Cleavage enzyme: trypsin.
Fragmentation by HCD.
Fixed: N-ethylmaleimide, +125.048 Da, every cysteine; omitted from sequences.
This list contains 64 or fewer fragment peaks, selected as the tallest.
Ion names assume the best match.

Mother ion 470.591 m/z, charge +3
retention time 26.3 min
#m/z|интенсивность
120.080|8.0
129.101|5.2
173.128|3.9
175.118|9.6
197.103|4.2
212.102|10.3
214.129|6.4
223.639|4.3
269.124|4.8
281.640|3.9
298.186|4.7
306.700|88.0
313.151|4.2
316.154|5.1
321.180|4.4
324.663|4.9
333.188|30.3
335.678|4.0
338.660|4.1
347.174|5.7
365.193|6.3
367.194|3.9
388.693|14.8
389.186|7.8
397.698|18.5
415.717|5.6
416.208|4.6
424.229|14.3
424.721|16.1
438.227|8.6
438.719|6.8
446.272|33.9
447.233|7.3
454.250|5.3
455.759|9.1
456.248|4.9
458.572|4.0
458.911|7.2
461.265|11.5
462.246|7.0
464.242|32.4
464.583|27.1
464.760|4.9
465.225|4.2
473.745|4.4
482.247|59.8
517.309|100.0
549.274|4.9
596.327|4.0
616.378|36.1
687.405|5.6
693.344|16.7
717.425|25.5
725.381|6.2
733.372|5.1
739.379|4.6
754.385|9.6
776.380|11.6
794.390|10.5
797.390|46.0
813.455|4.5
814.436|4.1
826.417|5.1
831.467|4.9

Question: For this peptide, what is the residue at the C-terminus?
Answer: Arginine [R].

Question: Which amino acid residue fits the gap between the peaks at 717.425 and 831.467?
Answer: Observed difference: 114.042. Matching residue: asparagine (N). Residue mass: 114.043.

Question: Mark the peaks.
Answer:
m/z 175.118: y1 +R
m/z 333.188: y3 +GT
m/z 446.272: y4 +L
m/z 223.639: y4++
m/z 517.309: y5 +A
m/z 616.378: y6 +V
m/z 717.425: y7 +T
m/z 831.467: y8 +N
m/z 464.760: y9++ +P
m/z 214.129: b2 +GR
m/z 482.247: b5 +PGN
m/z 693.344: b7 +PN
m/z 347.174: b7++
m/z 794.390: b8 +T
m/z 397.698: b8++
m/z 447.233: b9++ +V
m/z 813.455: y8-H2O
m/z 814.436: y8-NH3
m/z 455.759: y9-H2O++
m/z 456.248: y9-NH3++
m/z 197.103: b2-NH3
m/z 465.225: b5-NH3
m/z 281.640: b6-NH3++
m/z 338.660: b7-NH3++
m/z 776.380: b8-H2O
m/z 388.693: b8-H2O++
m/z 389.186: b8-NH3++
m/z 438.227: b9-H2O++
m/z 438.719: b9-NH3++
m/z 473.745: b10-H2O++
m/z 454.250: a5
m/z 464.583: precursor-H2O+++
m/z 212.102: int NP
m/z 269.124: int PGN
m/z 313.151: int PNT

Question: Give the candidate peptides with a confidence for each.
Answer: GRPGNPNTVALGTR (confidence 99%)

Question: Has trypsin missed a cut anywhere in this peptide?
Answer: No missed cleavages.

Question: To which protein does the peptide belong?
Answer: ATP-dependent RNA helicase (RHTO0S_08e08152g, A0A061B281, Rhodotorula toruloides), residues 387 to 400 (other genes whose proteins hold it: 1).

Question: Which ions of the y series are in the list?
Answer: y1, y3, y4, y5, y6, y7, y8 and y9.